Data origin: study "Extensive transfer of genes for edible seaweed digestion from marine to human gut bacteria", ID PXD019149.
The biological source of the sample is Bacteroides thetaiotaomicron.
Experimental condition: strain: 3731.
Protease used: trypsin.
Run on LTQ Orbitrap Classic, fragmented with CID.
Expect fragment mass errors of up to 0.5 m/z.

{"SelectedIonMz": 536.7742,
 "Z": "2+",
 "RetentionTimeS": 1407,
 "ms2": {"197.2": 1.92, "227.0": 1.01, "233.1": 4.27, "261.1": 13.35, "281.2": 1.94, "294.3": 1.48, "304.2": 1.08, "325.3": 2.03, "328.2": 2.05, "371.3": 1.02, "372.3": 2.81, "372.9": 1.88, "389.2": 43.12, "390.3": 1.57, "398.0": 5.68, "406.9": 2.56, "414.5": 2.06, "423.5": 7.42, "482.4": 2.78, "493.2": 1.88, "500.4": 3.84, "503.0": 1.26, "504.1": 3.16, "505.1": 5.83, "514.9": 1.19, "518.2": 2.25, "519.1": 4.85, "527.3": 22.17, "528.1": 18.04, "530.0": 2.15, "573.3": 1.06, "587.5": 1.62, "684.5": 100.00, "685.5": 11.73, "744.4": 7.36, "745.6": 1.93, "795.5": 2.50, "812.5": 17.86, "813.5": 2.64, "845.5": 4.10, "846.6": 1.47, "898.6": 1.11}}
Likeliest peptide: M[Oxidation]LQPSPVER (prob. 99%)
Modified residues: oxidation on M1
Mass error: -4.1 ppm
Matched intensity: 73%
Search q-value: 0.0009
Precursor neutral mass: 1071.534 Da
Residues whose order the peaks leave open: M1-L2, P4-S5, P6-R9
Peak identities: {"500.4": "y4+", "684.5": "y6+", "812.5": "y7+", "406.9": "y7++", "261.1": "b2+", "389.2": "b3+", "573.3": "b5+", "482.4": "y4-H2O+", "795.5": "y7-NH3+", "372.3": "b3-NH3+", "233.1": "a2+", "527.3": "p-H2O++", "390.3": "b3+ 13C", "685.5": "y6+ 13C", "813.5": "y7+ 13C"}